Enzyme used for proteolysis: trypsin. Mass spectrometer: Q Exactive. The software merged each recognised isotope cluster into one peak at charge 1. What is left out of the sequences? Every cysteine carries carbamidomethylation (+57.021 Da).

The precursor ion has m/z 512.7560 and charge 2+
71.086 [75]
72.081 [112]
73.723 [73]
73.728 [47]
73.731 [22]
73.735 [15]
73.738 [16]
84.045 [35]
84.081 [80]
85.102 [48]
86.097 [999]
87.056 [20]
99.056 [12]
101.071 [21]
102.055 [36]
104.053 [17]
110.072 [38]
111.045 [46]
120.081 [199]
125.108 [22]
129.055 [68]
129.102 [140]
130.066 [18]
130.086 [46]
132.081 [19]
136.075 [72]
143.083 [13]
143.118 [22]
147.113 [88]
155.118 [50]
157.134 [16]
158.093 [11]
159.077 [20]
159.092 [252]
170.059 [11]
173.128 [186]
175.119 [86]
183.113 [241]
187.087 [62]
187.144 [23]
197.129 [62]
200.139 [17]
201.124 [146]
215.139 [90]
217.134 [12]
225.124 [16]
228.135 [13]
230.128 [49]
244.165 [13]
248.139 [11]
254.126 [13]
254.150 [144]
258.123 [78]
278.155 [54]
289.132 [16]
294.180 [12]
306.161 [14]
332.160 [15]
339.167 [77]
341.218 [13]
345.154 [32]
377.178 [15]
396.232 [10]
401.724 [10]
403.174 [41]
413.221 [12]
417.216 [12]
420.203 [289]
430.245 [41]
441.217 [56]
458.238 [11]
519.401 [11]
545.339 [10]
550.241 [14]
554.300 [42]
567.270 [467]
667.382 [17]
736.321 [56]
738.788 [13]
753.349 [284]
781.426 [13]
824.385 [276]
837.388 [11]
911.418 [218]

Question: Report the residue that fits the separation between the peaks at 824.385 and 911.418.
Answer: The gap comes to 87.033. The residue that fits is serine (S), residue mass 87.032.

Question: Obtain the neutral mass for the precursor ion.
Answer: (m/z − 1.00728) × 2 = 1023.497 Da.

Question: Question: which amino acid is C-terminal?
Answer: Arginine (R).

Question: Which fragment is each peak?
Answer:
- L/I immonium, 86.097
- y5, 567.270
- y4, 420.203
- y6, 753.349
- y7, 824.385
- W immonium, 159.092
- b2-18, 183.113
- y8, 911.418
- F immonium, 120.081
- a2, 173.128
- b2, 201.124
- b3-18, 254.150
- y1, 175.119
- internal AW, 258.123
- y6-17, 736.321
- internal AW-28, 230.128
- a4, 430.245
- y4-17, 403.174
- internal SAW, 345.154
- internal SA, 159.077
- M immonium, 104.053
- y2-17, 289.132
- y6^2+, 377.178
- y5-17, 550.241
- y2, 306.161
- a3, 244.165
- y1-17, 158.093
- b4, 458.238

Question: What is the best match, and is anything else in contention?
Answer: LSAWFGGMR
Confidence: 99%